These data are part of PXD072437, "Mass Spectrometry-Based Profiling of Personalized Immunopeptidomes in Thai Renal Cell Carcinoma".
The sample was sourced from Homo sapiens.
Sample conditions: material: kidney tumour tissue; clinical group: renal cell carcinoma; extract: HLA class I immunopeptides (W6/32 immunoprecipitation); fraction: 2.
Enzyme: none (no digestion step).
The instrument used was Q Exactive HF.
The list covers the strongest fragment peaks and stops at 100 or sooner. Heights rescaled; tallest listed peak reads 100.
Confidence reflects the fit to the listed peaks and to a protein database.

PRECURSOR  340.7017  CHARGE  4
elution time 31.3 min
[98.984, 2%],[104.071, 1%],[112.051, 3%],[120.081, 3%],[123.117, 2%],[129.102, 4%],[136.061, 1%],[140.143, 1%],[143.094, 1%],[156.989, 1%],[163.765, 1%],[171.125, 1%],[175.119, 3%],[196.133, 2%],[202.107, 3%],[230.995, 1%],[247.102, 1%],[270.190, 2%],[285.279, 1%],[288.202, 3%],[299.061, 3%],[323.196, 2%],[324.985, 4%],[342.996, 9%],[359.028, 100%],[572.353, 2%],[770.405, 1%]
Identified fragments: y1 +R = 175.119; y2 +L = 288.202; y5 +GNI = 572.353; b2 +RL = 270.190; imm. F = 120.081
Peptide call: RLQDFKGNILR
Chance of being right: 90%
Molecular formula: C60H102N20O16 | Share of listed intensity explained: 8% | From protein: DNA damage-binding protein 2 (DDB2, Q92466) | Position in protein: 182-192 | Observed mass: 1358.778 Da